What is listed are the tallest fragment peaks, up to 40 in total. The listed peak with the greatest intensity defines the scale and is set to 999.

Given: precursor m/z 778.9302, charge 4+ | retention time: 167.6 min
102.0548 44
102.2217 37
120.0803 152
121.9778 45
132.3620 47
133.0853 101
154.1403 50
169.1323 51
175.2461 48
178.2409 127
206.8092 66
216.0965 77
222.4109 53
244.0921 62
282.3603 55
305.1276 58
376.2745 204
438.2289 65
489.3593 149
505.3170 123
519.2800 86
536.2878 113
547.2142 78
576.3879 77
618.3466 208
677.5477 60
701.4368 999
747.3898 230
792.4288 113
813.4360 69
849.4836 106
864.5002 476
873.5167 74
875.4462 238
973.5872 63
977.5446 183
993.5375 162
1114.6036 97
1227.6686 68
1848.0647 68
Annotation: 875.4462 b6+, 747.3898 b5+, 618.3466 b4+, 376.2745 y1+, 977.5446 y8+, 489.3593 y2+, 792.4288 y13++, 849.4836 y6+, 1114.6036 y9+, 519.2800 b3+, 576.3879 y3+, 244.0921 GAD internal, 102.0548 Imm-E
Shortlist:
  [+229.1629]-AMSVEQLTDVLINEILHGADGTSIK[+229.1629]: almost certain, 99%
Calculated monoisotopic mass: 3111.6891 Da
Mass error: +0.8 ppm
Matched intensity: 35%
Organism: Felis catus
Observed mass: 3111.692 Da

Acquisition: The sample is from Felis catus. Sample details: material: kidney cortex. Enzyme used for proteolysis: trypsin. Acquired on Orbitrap Fusion Lumos.